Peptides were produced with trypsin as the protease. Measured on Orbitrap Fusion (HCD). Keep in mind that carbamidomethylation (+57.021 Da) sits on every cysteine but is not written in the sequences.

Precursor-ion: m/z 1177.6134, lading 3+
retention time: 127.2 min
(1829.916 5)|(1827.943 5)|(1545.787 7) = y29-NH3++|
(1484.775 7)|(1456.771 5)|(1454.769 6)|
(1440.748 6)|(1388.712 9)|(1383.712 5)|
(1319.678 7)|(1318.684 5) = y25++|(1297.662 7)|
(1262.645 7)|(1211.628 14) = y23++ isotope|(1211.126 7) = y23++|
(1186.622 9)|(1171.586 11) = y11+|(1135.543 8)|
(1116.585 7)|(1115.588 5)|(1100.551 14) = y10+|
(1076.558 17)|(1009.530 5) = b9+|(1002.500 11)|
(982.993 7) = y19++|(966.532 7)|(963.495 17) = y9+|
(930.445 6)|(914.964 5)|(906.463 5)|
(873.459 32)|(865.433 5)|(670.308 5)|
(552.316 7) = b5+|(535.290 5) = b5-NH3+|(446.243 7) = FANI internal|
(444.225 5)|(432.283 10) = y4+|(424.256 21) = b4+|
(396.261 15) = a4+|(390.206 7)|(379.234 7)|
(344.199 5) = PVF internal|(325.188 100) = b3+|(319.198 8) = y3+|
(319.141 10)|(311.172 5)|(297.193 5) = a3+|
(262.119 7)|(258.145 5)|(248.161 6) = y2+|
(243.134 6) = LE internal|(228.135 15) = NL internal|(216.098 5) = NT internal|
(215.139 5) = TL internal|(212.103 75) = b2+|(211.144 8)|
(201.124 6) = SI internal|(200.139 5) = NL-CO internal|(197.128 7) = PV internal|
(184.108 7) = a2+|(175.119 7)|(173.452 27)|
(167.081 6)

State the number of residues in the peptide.
33 residues.

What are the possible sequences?
PNLVQTLENTPVFIHGGPFANIAHGCNSILATK [98%]

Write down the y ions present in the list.
y2, y3, y4, y9, y10, y11, y19, y23 and y25.

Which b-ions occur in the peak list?
b2, b3, b4, b5 and b9.

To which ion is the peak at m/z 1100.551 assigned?
m/z 1100.551 corresponds to y10+, i.e. the last 10 residues (HGCNSILATK), charge 1+.

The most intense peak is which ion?
Identity of m/z 325.188: b3+ - the first 3 residues (PNL), charge 1+.